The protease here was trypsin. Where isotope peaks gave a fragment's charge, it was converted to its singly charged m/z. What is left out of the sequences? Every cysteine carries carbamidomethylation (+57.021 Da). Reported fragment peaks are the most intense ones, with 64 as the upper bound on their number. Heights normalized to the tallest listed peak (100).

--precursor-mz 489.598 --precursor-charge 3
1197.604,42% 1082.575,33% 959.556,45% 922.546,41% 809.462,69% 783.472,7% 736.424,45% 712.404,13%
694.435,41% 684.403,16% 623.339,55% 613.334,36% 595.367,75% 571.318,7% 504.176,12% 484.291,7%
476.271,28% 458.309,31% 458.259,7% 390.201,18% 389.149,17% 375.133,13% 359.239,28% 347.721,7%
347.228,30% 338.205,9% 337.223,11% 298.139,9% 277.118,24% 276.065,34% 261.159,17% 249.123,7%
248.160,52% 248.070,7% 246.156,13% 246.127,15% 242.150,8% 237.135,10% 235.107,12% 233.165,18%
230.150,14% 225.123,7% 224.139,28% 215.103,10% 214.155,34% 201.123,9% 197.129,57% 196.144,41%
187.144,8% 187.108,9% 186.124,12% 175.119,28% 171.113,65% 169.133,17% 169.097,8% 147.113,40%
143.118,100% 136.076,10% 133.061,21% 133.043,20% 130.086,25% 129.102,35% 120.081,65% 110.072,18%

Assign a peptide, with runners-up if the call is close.
- VAVDCLDVHVLAR (prob. 99%)

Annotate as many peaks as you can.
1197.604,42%[y10] 1082.575,33%[y9] 959.556,45%[unassigned] 922.546,41%[y8] 809.462,69%[y7] 783.472,7%[unassigned] 736.424,45%[unassigned] 712.404,13%[unassigned]
694.435,41%[y6] 684.403,16%[unassigned] 623.339,55%[unassigned] 613.334,36%[unassigned] 595.367,75%[y5] 571.318,7%[unassigned] 504.176,12%[DCLD internal] 484.291,7%[unassigned]
476.271,28%[unassigned] 458.309,31%[y4] 458.259,7%[unassigned] 390.201,18%[unassigned] 389.149,17%[DCL internal] 375.133,13%[VDC internal] 359.239,28%[y3] 347.721,7%[y6^2]
347.228,30%[unassigned] 338.205,9%[unassigned] 337.223,11%[unassigned] 298.139,9%[unassigned] 277.118,24%[unassigned] 276.065,34%[unassigned] 261.159,17%[unassigned] 249.123,7%[unassigned]
248.160,52%[unassigned] 248.070,7%[unassigned] 246.156,13%[y2] 246.127,15%[unassigned] 242.150,8%[unassigned] 237.135,10%[unassigned] 235.107,12%[unassigned] 233.165,18%[unassigned]
230.150,14%[unassigned] 225.123,7%[unassigned] 224.139,28%[unassigned] 215.103,10%[unassigned] 214.155,34%[unassigned] 201.123,9%[unassigned] 197.129,57%[unassigned] 196.144,41%[unassigned]
187.144,8%[unassigned] 187.108,9%[unassigned] 186.124,12%[unassigned] 175.119,28%[y1] 171.113,65%[b2] 169.133,17%[unassigned] 169.097,8%[unassigned] 147.113,40%[unassigned]
143.118,100%[a2] 136.076,10%[unassigned] 133.061,21%[unassigned] 133.043,20%[Imm-C(cam)] 130.086,25%[unassigned] 129.102,35%[unassigned] 120.081,65%[unassigned] 110.072,18%[Imm-H]

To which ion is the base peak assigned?
m/z 143.118 = a2; the first 2 residues (VA), charge 1+, minus CO.

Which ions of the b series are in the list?
b2.

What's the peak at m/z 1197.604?
The ion observed at m/z 1197.604 is y10. It represents the last 10 residues (DCLDVHVLAR), charge 1+.

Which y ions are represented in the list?
y1, y2, y3, y4, y5, y6, y7, y8, y9 and y10.